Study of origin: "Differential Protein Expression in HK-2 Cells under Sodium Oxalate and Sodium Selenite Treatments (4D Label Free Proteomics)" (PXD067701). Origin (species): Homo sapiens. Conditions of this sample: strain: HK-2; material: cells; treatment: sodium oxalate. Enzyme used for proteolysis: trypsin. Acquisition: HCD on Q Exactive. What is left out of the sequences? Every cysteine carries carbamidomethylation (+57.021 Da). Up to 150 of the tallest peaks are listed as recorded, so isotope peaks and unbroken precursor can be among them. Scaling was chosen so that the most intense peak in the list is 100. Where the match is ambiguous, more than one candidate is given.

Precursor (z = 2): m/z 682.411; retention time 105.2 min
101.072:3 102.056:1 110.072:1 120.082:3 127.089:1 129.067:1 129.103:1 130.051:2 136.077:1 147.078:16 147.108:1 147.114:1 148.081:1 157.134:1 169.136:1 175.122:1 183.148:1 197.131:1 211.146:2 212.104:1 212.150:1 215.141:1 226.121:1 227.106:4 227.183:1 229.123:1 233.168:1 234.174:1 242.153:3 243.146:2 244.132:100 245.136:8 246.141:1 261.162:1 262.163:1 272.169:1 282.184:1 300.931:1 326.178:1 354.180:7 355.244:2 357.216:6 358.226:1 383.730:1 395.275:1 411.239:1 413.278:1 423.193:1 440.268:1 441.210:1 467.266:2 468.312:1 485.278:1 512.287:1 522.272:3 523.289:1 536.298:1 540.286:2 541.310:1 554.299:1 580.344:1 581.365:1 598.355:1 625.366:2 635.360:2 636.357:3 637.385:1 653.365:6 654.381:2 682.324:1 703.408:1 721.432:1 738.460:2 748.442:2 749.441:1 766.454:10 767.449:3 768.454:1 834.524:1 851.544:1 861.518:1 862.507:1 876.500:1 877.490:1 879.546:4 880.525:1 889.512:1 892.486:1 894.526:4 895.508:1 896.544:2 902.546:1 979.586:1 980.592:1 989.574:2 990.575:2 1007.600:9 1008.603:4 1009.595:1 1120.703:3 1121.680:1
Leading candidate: LPAGQSVLLQLPQ, probability 0.99
Modifications: none
Elemental formula: C62H106N16O18
Matched intensity: 72%
Backbone bonds with an ion: 10 of 12
Precursor neutral mass: 1362.807 Da
Ion assignments:
mz,ion
147.08,y1
244.13,y2
357.22,y3
485.28,y4
598.36,y5
211.15,b2
282.18,b3
467.27,b5
554.30,b6
653.37,b7
766.45,b8
879.55,b9
1007.60,b10
129.07,y1-H2O
130.05,y1-NH3
226.12,y2-H2O
227.11,y2-NH3
880.53,y8-NH3
635.36,b7-H2O
748.44,b8-H2O
862.51,b9-NH3
183.15,a2
738.46,a8
851.54,a9
242.15,internal LQ
354.18,internal PAGQ
413.28,internal SVLL
540.29,internal PAGQSV
101.07,imm(Q)
148.08,y1 iso1
245.14,y2 iso1
246.14,y2 iso2
749.44,b8-H2O iso1
1008.60,b10 iso1